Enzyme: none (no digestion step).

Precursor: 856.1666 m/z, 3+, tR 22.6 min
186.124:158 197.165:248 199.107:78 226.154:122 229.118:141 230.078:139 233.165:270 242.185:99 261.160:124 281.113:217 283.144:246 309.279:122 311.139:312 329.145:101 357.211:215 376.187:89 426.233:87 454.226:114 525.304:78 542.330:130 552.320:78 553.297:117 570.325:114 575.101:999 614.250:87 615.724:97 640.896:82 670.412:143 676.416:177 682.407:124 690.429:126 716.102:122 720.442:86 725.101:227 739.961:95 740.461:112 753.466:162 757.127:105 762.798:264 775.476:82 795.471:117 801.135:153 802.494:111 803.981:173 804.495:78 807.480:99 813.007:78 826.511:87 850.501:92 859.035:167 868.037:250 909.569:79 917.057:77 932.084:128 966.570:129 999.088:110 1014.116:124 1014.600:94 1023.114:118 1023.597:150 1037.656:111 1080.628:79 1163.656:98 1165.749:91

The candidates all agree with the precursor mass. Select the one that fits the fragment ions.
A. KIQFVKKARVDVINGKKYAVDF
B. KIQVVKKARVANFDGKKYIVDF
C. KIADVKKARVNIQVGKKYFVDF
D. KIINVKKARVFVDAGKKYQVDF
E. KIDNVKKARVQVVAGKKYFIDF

KIDNVKKARVQVVAGKKYFIDF (E). How many b and y ions match? 2 for A, 2 for B, 2 for C, 2 for D and 13 for E.

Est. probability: 99%
Peak labels: y2 +DF at 281.11, y17^2 at 999.09, b2 +KI at 242.19, b3 +D at 357.21, b5 +NV at 570.33, b7 +KK at 826.51, b11^2 at 640.90, b12^2 +V at 690.43, b13^2 +V at 739.96, b14^2 +A at 775.48, b15^2 +G at 803.98, b16^2 +K at 868.04, b17^2 +K at 932.08, y3-H2O at 376.19, b4-NH3 at 454.23, b5-H2O at 552.32, b5-NH3 at 553.30, b15-NH3^2 at 795.47, b16-H2O^2 at 859.04, a5 at 542.33, precursor-NH3^3 at 850.50, internal-DNV at 329.15, b13^2 13C at 740.46